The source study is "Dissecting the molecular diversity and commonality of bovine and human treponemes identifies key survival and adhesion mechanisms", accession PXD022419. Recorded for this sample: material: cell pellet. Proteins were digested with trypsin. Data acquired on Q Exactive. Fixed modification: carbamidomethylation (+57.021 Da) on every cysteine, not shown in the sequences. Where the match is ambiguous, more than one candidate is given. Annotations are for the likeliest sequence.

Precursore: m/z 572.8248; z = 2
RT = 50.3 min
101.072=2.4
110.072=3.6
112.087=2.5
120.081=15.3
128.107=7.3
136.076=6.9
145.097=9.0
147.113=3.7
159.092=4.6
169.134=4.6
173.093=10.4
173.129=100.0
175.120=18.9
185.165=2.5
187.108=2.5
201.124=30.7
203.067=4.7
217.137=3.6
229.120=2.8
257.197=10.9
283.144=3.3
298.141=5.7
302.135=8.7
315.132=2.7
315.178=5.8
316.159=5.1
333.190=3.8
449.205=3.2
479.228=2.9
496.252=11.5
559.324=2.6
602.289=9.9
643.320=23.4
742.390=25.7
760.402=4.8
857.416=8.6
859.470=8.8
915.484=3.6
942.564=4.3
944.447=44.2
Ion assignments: 742.390 (y7-H2O) | 173.093 (b2) | 145.097 (a2) | 859.470 (y8) | 760.402 (y7) | 159.092 (immonium W) | 147.113 (y1)
Likeliest peptide: TAIVGDAAWIK 90%
Measured neutral mass: 1143.635 Da
Residues the ladder does not order: T1-A2, G5-I10
Probable second peptide in the scan: SISDVFYSAR, 2+, precursor 572.79. Ions: 175.120 (y1) | 201.124 (b2) | 333.190 (y3) | 496.252 (y4) | 643.320 (y5) | 857.416 (y7) | 944.447 (y8)